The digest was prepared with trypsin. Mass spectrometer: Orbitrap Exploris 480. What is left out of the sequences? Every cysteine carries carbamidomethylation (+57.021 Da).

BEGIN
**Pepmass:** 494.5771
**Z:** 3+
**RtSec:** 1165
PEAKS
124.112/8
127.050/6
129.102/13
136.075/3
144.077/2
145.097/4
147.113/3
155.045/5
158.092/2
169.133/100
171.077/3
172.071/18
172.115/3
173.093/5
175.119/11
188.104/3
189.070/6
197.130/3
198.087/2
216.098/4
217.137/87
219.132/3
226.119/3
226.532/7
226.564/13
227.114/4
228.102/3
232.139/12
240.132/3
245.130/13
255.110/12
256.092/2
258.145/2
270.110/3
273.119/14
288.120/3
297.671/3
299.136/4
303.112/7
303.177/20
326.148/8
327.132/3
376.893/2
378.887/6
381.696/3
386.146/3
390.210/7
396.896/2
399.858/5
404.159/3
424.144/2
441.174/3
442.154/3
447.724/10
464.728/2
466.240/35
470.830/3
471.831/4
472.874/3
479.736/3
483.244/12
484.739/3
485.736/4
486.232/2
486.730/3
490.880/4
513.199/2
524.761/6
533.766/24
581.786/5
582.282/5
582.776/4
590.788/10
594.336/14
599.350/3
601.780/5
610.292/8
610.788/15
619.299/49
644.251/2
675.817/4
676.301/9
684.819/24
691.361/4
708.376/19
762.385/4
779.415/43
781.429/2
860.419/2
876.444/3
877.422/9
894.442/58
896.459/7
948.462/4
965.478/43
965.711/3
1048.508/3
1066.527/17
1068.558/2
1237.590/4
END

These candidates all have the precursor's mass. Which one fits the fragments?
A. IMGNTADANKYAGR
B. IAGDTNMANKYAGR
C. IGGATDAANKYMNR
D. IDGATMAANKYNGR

Candidate A: IMGNTADANKYAGR.

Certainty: very high
Identified fragments: 136.075: imm Y, 144.077: internal GN-28, 145.097: internal TA-28, 158.092: y1-17, 172.071: internal GN, 173.093: internal TA, 175.119: y1, 188.104: internal NT-28, 189.070: internal MG, 198.087: internal NT-18, 216.098: internal NT, 217.137: a2, 232.139: y2, 245.130: b2, 255.110: internal GNT-18, 270.110: internal TAD-18, 273.119: internal GNT, 288.120: internal TAD, 297.671: y5^2, 303.112: internal MGN, 303.177: y3, 381.696: y7-17^2, 390.210: y7^2, 404.159: internal MGNT, 447.724: y8^2, 466.240: y4, 483.244: y9^2, 524.761: y10-18^2, 533.766: y10^2, 581.786: y11-18^2, 582.282: y11-18^2 M+1, 590.788: y11^2, 594.336: y5, 610.292: y12-18^2, 610.788: y12-17^2, 619.299: y12^2, 675.817: y13-18^2, 676.301: y13-17^2, 684.819: y13^2, 708.376: y6, 762.385: y7-17, 779.415: y7, 877.422: y8-17, 894.442: y8, 965.478: y9, 1048.508: y10-18, 1066.527: y10, 1237.590: y12